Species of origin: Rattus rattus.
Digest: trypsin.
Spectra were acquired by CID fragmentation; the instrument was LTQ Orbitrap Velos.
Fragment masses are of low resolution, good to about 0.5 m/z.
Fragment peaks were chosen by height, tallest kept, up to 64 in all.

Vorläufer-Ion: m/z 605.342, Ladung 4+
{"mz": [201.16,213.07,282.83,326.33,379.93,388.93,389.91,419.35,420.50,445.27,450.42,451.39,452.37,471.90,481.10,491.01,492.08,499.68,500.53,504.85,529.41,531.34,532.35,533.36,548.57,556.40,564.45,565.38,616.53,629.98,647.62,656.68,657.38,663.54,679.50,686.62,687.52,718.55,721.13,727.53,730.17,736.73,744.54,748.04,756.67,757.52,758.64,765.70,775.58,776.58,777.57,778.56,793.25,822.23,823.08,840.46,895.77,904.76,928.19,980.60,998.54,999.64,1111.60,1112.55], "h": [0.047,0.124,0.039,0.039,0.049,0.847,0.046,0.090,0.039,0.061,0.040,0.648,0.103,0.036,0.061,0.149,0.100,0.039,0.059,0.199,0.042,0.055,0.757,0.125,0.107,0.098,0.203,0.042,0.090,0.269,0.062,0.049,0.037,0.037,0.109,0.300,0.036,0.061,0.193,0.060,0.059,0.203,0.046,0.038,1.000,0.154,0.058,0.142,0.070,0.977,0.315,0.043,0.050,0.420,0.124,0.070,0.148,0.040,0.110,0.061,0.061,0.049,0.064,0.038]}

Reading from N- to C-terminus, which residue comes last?
Lysine, symbol K.

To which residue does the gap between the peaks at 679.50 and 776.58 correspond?
The gap comes to 97.08. The residue that fits is proline (P), residue mass 97.05.

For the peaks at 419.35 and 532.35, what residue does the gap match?
For a gap of 113.00, the match is leucine or isoleucine (L/I), with residue mass 113.08.

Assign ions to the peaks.
ion	m/z
y1	451.39
y2	564.45
y2^2+	282.83
y3	679.50
y4	776.58
y4^2+	388.93
y10^2+	718.55
y13^2+	895.77
b1	419.35
b2	532.35
b7	1111.60
b7^2+	556.40
b8^2+	629.98
b9^2+	686.62
b11^2+	765.70
b12^2+	822.23
b14^2+	928.19
b10-H2O^2+	721.13
b11-H2O^2+	756.67
y1 isotope	452.37
b2 isotope	533.36
y2 isotope	565.38
y4 isotope	777.57
b7 isotope	1112.55

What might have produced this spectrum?
#1 [+304.2054]-NLPPQEQM[+15.9949]ISALPDIK[+304.2054] (0.99)

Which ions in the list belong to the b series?
b1, b2, b7, b8, b9, b11, b12 and b14.

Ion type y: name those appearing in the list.
y1, y2, y3, y4, y10 and y13.

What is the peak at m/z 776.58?
m/z 776.58 is labelled y4, which refers to the last 4 residues (PDIK), charge 1+.